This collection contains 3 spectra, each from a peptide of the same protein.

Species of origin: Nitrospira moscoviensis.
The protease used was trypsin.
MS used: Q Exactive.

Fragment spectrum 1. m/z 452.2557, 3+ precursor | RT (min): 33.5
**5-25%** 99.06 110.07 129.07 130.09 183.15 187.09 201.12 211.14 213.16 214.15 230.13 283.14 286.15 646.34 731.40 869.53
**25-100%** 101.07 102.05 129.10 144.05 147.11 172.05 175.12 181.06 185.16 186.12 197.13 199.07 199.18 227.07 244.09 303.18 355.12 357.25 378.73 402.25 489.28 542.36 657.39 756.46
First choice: EDQILVDGKPIK
How sure: firm
Explained peaks: {"imm Q": 101.07, "a1+": 102.05, "y1-H2O+": 129.10, "y1-NH3+": 130.09, "y1+": 147.11, "b2-H2O+": 227.07, "b3-H2O+": 355.12, "y3+": 357.25, "y7++": 378.73, "y5+": 542.36, "y6+": 657.39, "y7+": 756.46, "y8+": 869.53}

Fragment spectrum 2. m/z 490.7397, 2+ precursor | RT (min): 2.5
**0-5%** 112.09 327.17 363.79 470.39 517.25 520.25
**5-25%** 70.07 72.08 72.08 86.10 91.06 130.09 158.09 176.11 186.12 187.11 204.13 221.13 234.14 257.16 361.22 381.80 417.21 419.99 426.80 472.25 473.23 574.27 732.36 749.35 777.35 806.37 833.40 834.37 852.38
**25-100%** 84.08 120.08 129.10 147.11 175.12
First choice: FTDREGAGK
How sure: firm
Explained peaks: {"imm K-NH3": 84.08, "imm R-NH3": 112.09, "imm F": 120.08, "y1-H2O+": 129.10, "y1-NH3+": 130.09, "y1+": 147.11, "y2-H2O+": 186.12, "y2-NH3+": 187.11, "y2+": 204.13, "a2+": 221.13, "y3-H2O+": 257.16, "y8++": 417.21, "b4+": 520.25, "y7+": 732.36, "a7+": 749.35, "b7+": 777.35, "y8+": 833.40, "b8+": 834.37}

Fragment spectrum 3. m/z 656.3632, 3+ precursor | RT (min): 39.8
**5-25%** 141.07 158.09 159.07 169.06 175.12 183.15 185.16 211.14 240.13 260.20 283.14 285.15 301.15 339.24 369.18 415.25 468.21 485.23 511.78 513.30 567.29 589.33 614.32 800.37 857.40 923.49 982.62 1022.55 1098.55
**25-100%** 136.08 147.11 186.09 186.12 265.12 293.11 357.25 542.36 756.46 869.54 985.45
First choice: ANVEAKEDQILVDGKPIK
How sure: firm
Explained peaks: {"y1+": 147.11, "a2+": 158.09, "b2-NH3+": 169.06, "int(PI-CO)": 183.15, "b2+": 186.09, "int(GK)": 186.12, "int(PI)": 211.14, "y2+": 260.20, "b3+": 285.15, "int(DGK)": 301.15, "y3-H2O+": 339.24, "y3+": 357.25, "b5-NH3+": 468.21, "b5+": 485.23, "y5+": 542.36, "y7+": 756.46, "b8+": 857.40, "y8+": 869.54, "y9+": 982.62, "b9+": 985.45}

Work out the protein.
Glyceraldehyde-3-phosphate dehydrogenase (gapA, A0A0K2G8Y1).

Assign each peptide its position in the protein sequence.
ANVEAKEDQILVDGKPIK (56-73), EDQILVDGKPIK (62-73), FTDREGAGK (100-108).

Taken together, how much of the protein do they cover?
Sequence coverage: 27/337 residues, 8%.